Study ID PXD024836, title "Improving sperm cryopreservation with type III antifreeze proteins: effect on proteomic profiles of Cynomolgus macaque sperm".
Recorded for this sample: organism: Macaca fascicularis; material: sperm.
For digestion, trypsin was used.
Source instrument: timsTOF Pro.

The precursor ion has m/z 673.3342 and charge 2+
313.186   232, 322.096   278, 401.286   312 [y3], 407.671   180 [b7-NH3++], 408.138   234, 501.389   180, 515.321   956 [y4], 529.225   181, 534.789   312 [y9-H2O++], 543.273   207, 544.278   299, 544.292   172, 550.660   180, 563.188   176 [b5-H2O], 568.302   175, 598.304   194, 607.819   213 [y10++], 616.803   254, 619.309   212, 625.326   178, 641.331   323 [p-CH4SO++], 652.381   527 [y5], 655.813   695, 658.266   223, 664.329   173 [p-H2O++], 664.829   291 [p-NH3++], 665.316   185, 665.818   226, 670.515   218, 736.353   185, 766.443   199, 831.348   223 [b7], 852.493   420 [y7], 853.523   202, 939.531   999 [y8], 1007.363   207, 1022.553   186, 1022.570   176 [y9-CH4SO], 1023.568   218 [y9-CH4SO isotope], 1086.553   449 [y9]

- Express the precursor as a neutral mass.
  1344.654 Da, where the mass equals 2 times (m/z − 1.00728).

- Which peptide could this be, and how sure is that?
  MQM(ox)SSLHNIIR - 98%